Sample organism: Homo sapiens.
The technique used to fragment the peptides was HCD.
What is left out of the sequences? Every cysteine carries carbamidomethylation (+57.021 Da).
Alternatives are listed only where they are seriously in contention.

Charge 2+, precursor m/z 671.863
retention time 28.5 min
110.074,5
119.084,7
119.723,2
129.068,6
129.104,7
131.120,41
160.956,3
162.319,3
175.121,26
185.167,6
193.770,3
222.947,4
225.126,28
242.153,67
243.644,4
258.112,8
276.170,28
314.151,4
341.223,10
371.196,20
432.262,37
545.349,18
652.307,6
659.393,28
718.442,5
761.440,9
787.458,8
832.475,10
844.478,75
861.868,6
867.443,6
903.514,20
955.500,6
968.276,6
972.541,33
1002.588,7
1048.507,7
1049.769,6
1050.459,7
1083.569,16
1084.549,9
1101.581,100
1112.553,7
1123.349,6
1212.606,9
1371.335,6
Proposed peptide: LQEQGQNLGVTR (prob. 0.99)
Monoisotopic mass: 1341.7001 Da
Species: Homo sapiens
Measured neutral mass: 1341.711 Da
Fragment assignments: {"1101.58": "y10", "844.48": "y8", "242.15": "b2", "432.26": "y4", "972.54": "y9", "276.17": "y2", "225.13": "b2-NH3", "659.39": "y6", "175.12": "y1", "371.20": "b3", "545.35": "y5", "1083.57": "y10-H2O", "1084.55": "y10-NH3", "1212.61": "y11-NH3", "787.46": "y7", "258.11": "internal QE", "955.50": "y9-NH3", "314.15": "internal QGQ"}